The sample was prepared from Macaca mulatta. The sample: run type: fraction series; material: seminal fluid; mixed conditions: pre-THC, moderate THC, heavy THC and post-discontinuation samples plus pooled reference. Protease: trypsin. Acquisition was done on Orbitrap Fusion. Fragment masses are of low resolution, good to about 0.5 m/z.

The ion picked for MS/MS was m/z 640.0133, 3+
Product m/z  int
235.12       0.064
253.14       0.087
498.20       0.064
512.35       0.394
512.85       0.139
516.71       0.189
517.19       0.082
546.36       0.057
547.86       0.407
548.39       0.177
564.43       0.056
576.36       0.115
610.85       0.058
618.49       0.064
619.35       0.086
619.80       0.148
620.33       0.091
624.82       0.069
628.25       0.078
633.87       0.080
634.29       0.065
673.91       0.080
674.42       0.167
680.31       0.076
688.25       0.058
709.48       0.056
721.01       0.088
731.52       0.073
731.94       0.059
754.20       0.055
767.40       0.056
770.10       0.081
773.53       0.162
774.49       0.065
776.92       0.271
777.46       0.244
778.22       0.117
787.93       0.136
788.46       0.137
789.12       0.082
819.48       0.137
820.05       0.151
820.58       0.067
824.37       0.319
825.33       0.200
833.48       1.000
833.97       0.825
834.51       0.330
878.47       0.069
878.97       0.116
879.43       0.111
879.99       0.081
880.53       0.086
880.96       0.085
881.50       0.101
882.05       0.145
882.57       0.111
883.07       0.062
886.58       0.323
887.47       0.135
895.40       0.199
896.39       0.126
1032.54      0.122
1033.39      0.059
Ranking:
1. (tmtpro)-LQQVLHAGSGPC(cam)LPH	near certain, 99%
PTMs: a TMTpro tag on the N-terminus and carbamidomethylation on C12
Calculated monoisotopic mass: 1917.0215 Da
Precursor mass error: -1.8 ppm
Share of listed intensity explained: 52%
Peptide ends: one end was not made by the enzyme
Order not fixed by the main ion series: L1-Q2, G10-C12
Annotated peaks: 833.48 is b(13)++; 547.86 is b(7)++; 512.35 is b(6)++; 886.58 is b(5)+; 824.37 is y(8)+; 776.92 is b(12)++; 825.33 is y(8)+ isotope; 895.40 is y(9)+; 516.71 is y(10)++; 674.42 is b(3)+; 773.53 is b(4)+; 619.80 is b(9)++; 882.05 is b(14)++; 887.47 is b(5)+ isotope; 896.39 is y(9)+ isotope; 1032.54 is y(10)+; 576.36 is b(8)++; 253.14 is y(2)+; 680.31 is y(6)+; 774.49 is b(4)+ isotope; 235.12 is y(2)-H2O+; 1033.39 is y(10)+ isotope; 610.85 is b(9)-H2O++; 546.36 is b(2)+; 767.40 is y(7)+; 564.43 is y(11)-H2O++